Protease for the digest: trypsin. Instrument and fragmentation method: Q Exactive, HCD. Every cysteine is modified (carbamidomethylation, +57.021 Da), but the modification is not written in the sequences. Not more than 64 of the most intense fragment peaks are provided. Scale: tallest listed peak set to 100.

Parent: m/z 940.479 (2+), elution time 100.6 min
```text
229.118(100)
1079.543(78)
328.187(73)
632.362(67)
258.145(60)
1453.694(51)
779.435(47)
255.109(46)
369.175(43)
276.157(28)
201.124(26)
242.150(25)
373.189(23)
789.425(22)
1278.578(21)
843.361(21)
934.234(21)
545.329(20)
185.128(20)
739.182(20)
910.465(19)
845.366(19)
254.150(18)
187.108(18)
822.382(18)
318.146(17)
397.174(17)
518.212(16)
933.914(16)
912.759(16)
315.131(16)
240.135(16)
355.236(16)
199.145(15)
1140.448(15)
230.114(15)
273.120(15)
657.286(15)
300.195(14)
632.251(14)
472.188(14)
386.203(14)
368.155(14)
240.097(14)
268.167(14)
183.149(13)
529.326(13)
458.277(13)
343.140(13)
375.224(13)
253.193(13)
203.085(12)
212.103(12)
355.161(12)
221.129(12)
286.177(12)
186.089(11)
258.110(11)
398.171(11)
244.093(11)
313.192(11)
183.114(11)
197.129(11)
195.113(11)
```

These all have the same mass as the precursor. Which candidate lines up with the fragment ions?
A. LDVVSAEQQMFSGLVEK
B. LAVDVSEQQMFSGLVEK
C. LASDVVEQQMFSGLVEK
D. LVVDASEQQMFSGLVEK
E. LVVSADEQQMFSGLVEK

A. A count of matched b and y ions gives 9 for A, 7 for B, 7 for C, 7 for D and 6 for E.

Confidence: 0.99
What each peak is:
b2	229.118
b3	328.187
y6	632.362
y2-18	258.145
y13	1453.694
y7	779.435
y2	276.157
a2	201.124
y5	545.329
y8	910.465
a3	300.195
VVS-18 internal	268.167
y3	375.224
VVS internal	286.177